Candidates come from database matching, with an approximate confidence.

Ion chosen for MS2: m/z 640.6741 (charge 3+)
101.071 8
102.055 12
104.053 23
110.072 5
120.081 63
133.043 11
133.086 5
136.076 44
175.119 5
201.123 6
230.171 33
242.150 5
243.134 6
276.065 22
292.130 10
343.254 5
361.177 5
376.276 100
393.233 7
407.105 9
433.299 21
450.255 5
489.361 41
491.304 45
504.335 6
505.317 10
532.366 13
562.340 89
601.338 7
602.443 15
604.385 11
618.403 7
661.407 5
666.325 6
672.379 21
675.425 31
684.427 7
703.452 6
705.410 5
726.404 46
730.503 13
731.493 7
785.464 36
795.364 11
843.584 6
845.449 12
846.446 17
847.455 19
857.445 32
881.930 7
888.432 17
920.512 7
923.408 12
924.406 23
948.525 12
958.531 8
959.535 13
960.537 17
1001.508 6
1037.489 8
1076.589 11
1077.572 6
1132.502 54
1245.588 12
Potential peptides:
1. [TMT6plex]-YLGYMC[Carbamidomethyl]DLLADK[TMT6plex] (0.99)
Molecular formula: C81[13C]8H140N16[15N]2O24S2 | Theoretical neutral mass: 1918.9938 Da | Matched intensity: 49% | Backbone bonds with an ion: 8 of 11 | From protein: Auxilin (Dnajc6, A0A8I6AMT9) | Species: Rattus norvegicus | Residues the ladder does not order: L2-Y4, C6-D7
Peak assignments: 376.276 y1 | 491.304 y2 | 562.340 y3 | 675.425 y4 | 393.233 b1 | 726.404 b4 | 857.445 b5 | 1132.502 b7 | 1245.588 b8 | 276.065 C[Carbamidomethyl]D internal | 407.105 MC[Carbamidomethyl]D internal | 104.053 immonium M | 133.043 immonium C(cam) | 136.076 immonium Y | 230.171 tag ion

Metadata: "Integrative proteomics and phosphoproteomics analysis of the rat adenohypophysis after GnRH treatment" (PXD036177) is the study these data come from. Organism: Rattus norvegicus. Sample conditions: material: adenohypophysis; multiplexed conditions: negative control and GnRH (gonadorelin) treated. Protease used: trypsin. Spectra from Q Exactive HF, fragmentation method HCD.